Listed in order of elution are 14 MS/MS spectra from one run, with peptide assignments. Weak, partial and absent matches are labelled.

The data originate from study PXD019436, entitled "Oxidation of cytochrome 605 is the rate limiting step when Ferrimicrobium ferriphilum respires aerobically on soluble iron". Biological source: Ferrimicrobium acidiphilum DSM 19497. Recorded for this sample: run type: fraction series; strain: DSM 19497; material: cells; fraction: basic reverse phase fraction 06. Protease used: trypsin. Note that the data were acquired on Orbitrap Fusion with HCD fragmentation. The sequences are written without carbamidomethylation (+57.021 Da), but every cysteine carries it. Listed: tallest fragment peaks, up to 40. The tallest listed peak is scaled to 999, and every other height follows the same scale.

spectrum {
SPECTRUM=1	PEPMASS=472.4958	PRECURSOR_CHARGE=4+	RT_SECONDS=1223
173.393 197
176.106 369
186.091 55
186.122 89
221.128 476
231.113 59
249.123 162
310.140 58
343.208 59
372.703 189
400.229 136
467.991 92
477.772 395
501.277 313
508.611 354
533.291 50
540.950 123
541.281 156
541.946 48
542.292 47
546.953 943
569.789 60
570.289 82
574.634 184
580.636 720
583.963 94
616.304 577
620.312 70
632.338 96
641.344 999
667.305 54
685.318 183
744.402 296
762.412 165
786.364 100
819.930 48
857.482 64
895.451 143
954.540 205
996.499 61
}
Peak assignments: [(641.34, "y12²⁺"), (546.95, "y16³⁺"), (580.64, "y17³⁺"), (616.30, "y6"), (221.13, "a2"), (477.77, "y9²⁺"), (508.61, "y15³⁺"), (501.28, "y5"), (744.40, "y7"), (954.54, "y9"), (372.70, "y7²⁺"), (762.41, "y15²⁺"), (249.12, "b2"), (400.23, "y4"), (632.34, "y12-H2O²⁺"), (467.99, "precursor-H2O⁴⁺"), (186.12, "int(GK)"), (857.48, "y8"), (343.21, "y3"), (231.11, "b2-H2O"), (533.29, "y10-H2O²⁺"), (819.93, "y16²⁺"), (542.29, "y10²⁺")]
Suggested sequence: FTDGGKPTEPLKDTGPAR, probability 99%

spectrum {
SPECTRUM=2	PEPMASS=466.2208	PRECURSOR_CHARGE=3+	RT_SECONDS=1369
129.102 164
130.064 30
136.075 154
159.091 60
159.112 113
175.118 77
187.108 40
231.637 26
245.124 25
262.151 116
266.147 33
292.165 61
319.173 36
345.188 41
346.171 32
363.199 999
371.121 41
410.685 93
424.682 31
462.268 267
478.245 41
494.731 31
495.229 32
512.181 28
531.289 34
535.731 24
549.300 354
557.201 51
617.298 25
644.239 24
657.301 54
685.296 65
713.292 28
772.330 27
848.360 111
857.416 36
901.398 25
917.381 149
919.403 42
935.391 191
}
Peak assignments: [(363.20, "y3"), (549.30, "y5"), (462.27, "y4"), (935.39, "b8"), (136.08, "imm Y"), (917.38, "b8-H2O"), (262.15, "y2"), (159.11, "int(SV-CO)"), (848.36, "b7"), (175.12, "y1"), (292.17, "b2"), (159.09, "imm W"), (919.40, "y9"), (345.19, "y3-H2O"), (478.25, "b3"), (371.12, "int(SN(-nh3)GE)"), (187.11, "int(SV)"), (531.29, "y5-H2O"), (266.15, "y5-H2O²⁺"), (346.17, "y3-NH3"), (424.68, "b7²⁺"), (231.64, "y4²⁺"), (617.30, "y11²⁺"), (245.12, "y2-NH3"), (901.40, "y9-H2O")]
Suggested sequence: YKWSN(-nh3)GESVTSR, probability 70%; none of these, probability 30%

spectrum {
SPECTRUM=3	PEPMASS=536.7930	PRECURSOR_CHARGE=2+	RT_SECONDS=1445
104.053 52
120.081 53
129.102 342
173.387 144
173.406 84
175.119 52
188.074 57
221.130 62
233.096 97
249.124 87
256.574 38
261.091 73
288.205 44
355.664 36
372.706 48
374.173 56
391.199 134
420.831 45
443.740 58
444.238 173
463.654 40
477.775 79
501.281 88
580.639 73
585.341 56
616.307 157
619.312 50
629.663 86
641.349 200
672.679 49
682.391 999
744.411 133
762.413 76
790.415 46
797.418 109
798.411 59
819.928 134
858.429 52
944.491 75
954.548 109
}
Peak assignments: [(682.39, "y6"), (391.20, "b3"), (797.42, "y7"), (944.49, "y8"), (374.17, "b3-NH3"), (585.34, "y5"), (120.08, "imm F"), (175.12, "y1"), (288.21, "y2")]
Suggested sequence: KFDPPAQ(deam)LR, probability 95%

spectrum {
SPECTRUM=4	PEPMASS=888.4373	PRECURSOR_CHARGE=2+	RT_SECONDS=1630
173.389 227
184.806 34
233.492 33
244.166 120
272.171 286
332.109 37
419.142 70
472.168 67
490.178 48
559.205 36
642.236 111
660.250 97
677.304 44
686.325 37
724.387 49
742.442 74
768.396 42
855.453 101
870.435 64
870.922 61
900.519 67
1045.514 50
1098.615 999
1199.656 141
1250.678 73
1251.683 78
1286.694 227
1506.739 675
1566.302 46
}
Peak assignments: [(1098.62, "y12"), (1286.69, "y14"), (1199.66, "y13"), (244.17, "y2"), (660.25, "b7-H2O"), (742.44, "y8"), (419.14, "b4"), (900.52, "y10"), (472.17, "b5-H2O"), (490.18, "b5"), (332.11, "b3"), (559.21, "b6-H2O")]
Suggested sequence: SN(deam)Q(deam)SASTPTSAALGSAVPK, probability 90%

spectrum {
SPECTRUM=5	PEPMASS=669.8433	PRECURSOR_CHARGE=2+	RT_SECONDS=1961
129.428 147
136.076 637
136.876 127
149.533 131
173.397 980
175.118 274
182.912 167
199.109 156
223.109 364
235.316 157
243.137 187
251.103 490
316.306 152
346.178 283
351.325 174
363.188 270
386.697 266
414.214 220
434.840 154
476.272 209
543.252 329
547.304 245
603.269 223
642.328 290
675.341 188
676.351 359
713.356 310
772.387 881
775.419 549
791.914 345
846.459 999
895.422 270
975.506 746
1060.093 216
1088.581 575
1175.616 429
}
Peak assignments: [(846.46, "y8"), (975.51, "y9"), (136.08, "imm Y"), (1088.58, "y10"), (775.42, "y7"), (251.10, "b2"), (1175.62, "y11"), (223.11, "a2"), (676.35, "y6"), (346.18, "b3-H2O"), (363.19, "y3"), (547.30, "y5"), (476.27, "y4")]
Suggested sequence: YSLQ(deam)AVEAISEK, probability 99%

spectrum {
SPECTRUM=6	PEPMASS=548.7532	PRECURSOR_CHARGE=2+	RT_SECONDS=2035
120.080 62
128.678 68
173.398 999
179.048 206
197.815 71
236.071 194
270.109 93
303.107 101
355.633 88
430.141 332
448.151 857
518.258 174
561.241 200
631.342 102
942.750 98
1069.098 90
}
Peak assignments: [(448.15, "y4"), (430.14, "y4-H2O"), (179.05, "y1"), (561.24, "y5"), (236.07, "y2"), (518.26, "b5-H2O"), (631.34, "b6-H2O"), (270.11, "int(PDG)")]
Suggested sequence: TASYLLPDGC, probability 90%

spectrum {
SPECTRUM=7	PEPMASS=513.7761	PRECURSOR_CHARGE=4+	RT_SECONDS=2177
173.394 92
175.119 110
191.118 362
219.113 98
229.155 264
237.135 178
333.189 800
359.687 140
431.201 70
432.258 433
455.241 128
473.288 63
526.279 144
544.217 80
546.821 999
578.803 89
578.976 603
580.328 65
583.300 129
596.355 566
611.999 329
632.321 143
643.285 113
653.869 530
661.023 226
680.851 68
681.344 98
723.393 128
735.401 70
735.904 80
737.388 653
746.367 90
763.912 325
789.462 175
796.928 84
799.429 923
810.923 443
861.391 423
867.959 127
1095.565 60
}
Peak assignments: [(546.82, "y9²⁺"), (799.43, "y14²⁺"), (333.19, "y3"), (737.39, "b13²⁺"), (578.98, "y15³⁺"), (596.36, "y10²⁺"), (653.87, "y11²⁺"), (810.92, "b14²⁺"), (432.26, "y4"), (861.39, "b8"), (191.12, "a2"), (612.00, "y16³⁺"), (763.91, "y13²⁺"), (661.02, "y17³⁺"), (237.14, "int(VH)"), (789.46, "y7"), (526.28, "b5"), (632.32, "b11²⁺"), (583.30, "b6"), (455.24, "b4"), (867.96, "y15²⁺"), (175.12, "y1"), (219.11, "b2"), (746.37, "b7"), (735.90, "y12²⁺+i"), (735.40, "y12²⁺"), (431.20, "b8²⁺"), (680.85, "b12²⁺"), (473.29, "y8²⁺")]
Suggested sequence: AFVHAGYN(deam)VFRPIFVGTR, probability 99%

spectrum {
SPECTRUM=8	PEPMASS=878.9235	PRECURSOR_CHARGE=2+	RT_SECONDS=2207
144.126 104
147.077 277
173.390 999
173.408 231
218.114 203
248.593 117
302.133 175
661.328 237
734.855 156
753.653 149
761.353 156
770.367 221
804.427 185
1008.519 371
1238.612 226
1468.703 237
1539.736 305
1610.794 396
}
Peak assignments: [(1008.52, "b9"), (1539.74, "b14"), (147.08, "y1"), (661.33, "b12-H2O²⁺"), (1468.70, "b13"), (1238.61, "b11"), (770.37, "b14²⁺"), (218.11, "y2"), (804.43, "b7"), (734.86, "b13²⁺")]
Suggested sequence: VHIDPLEGFTETEAAQ, probability 90%

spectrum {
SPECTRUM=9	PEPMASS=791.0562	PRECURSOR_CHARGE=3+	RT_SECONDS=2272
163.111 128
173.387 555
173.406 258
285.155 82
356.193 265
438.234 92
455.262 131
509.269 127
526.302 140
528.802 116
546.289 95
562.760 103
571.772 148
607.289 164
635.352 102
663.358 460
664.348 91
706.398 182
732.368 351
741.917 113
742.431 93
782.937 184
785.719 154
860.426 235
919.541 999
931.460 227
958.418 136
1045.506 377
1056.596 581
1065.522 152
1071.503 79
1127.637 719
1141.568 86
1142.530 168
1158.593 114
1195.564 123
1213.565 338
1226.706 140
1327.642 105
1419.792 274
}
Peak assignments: [(1045.51, "y8"), (732.37, "y5"), (1213.57, "b11"), (860.43, "y6"), (931.46, "y7"), (1142.53, "b10"), (607.29, "b11²⁺"), (571.77, "b10²⁺"), (958.42, "b8"), (1195.56, "b11-H2O"), (1158.59, "y9"), (562.76, "b10-H2O²⁺"), (546.29, "y4"), (1141.57, "y9-NH3"), (1071.50, "b9")]
Suggested sequence: ELADDREELAALNAQWQ(deam)LER, probability 85%; none of these, probability 15%

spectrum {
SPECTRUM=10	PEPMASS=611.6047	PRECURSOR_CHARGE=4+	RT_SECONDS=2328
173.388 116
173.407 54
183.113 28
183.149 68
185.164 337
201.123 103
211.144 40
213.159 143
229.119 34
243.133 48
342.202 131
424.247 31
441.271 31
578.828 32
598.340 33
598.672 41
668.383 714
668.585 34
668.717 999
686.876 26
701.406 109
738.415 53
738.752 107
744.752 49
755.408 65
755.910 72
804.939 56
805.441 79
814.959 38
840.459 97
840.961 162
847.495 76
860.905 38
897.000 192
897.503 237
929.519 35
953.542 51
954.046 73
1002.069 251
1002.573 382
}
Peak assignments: [(668.72, "y18³⁺+i"), (668.38, "y18³⁺"), (1002.57, "y18²⁺+i"), (185.16, "a2"), (1002.07, "y18²⁺"), (897.50, "y16²⁺+i"), (897.00, "y16²⁺"), (840.96, "y15²⁺+i"), (213.16, "b2"), (342.20, "b3"), (701.41, "y19³⁺"), (201.12, "int(SL)"), (840.46, "y15²⁺"), (805.44, "y14²⁺+i"), (847.50, "y7"), (954.05, "y17²⁺+i"), (755.91, "y13²⁺+i"), (183.15, "int(PI-CO)"), (755.41, "y13²⁺"), (804.94, "y14²⁺"), (953.54, "y17²⁺"), (243.13, "int(IE)"), (598.67, "y16³⁺+i"), (211.14, "int(PI)"), (229.12, "int(EV)"), (598.34, "y16³⁺"), (441.27, "b4"), (424.25, "y7²⁺"), (183.11, "int(SL-H2O)"), (686.88, "y12²⁺")]
Suggested sequence: VIEVPILAVHSLTSHPYVIVEK, probability 90%

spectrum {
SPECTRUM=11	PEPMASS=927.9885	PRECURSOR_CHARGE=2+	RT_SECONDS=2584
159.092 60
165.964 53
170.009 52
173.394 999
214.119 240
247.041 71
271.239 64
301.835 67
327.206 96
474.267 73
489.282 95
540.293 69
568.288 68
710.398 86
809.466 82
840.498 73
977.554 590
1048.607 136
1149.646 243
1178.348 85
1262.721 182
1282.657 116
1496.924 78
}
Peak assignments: [(977.55, "y10"), (1149.65, "y12"), (1262.72, "y13"), (1048.61, "y11"), (327.21, "int(VAVG)"), (489.28, "y10²⁺"), (710.40, "y7"), (809.47, "y8"), (540.29, "y5")]
Suggested sequence: SDFGSVLTAPAVAVGQAHK, probability 90%

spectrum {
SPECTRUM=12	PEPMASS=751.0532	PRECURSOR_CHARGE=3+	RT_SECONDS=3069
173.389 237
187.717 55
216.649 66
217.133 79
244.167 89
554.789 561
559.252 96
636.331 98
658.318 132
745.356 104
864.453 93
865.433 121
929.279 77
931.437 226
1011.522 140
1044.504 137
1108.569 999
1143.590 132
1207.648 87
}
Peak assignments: [(1108.57, "y9"), (554.79, "y9²⁺"), (931.44, "b9"), (1011.52, "y8"), (1044.50, "b10"), (1143.59, "b11"), (745.36, "b8"), (636.33, "y5"), (864.45, "y7"), (244.17, "y2"), (1207.65, "y10")]
Suggested sequence: AAMVLSGDWLVPFLN(deam)QTYPK, probability 65%; AAMVLSGDWLVPFLNQ(deam)TYPK, probability 20%
The doubt is over which residue is modified.

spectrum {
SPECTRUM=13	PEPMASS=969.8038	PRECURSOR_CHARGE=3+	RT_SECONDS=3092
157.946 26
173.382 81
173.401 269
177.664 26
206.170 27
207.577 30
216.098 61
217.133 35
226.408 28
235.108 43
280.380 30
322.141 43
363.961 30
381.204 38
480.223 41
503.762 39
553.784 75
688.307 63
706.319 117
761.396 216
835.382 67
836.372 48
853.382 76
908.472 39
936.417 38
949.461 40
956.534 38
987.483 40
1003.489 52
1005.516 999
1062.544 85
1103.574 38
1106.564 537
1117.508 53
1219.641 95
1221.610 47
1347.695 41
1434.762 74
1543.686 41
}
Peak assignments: [(1005.52, "y8"), (1106.56, "y9"), (761.40, "y6"), (706.32, "b6"), (1219.64, "y10"), (853.38, "b7"), (553.78, "y9²⁺"), (1434.76, "y12"), (835.38, "b7-H2O"), (688.31, "b6-H2O"), (216.10, "int(SQ)"), (1117.51, "b9"), (322.14, "b3"), (235.11, "b2"), (480.22, "y3"), (1347.70, "y11"), (1543.69, "b13-NH3"), (908.47, "y7"), (381.20, "y6²⁺"), (936.42, "b8-H2O")]
Suggested sequence: AYSPTWFTYNELSQITPFPIAW(kyn)DR, probability 85%; none of these, probability 15%

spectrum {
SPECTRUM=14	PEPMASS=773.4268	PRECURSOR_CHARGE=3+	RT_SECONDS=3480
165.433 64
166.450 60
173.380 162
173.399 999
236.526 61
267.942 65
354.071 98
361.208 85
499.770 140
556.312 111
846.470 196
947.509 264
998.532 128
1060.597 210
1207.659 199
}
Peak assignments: [(947.51, "y9"), (1060.60, "y10"), (1207.66, "y11"), (846.47, "y8"), (998.53, "b11"), (361.21, "y3")]
Suggested sequence: SALQNAASIAALFLTTEAAIVDK, probability 90%